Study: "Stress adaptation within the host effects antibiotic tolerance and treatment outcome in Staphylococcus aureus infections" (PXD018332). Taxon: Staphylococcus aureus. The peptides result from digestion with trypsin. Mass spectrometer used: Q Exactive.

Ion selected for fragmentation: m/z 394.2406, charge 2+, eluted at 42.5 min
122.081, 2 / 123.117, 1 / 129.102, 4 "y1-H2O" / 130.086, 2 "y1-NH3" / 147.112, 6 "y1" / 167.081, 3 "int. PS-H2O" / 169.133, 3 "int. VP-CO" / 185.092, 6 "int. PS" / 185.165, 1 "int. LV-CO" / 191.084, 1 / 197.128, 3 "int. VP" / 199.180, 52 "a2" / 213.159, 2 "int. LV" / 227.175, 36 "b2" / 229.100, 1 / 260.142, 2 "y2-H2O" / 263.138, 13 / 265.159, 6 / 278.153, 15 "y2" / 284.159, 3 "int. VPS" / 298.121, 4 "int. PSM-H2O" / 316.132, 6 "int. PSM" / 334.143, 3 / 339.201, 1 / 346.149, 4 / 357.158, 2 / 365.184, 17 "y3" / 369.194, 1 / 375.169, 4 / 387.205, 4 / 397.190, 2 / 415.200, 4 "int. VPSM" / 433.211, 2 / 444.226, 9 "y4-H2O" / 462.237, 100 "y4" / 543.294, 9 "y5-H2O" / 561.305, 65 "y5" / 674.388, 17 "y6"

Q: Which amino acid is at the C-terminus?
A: K (lysine).

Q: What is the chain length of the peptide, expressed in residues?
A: 7 amino acid residues.

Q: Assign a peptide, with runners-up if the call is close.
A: LLVPSMK
Probability: 0.99

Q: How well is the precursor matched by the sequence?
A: Against the calculated m/z of 394.2409, the error is -0.9 ppm.

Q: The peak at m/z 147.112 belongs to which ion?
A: That peak, m/z 147.112, is y1: the last residue (K), charge 1+.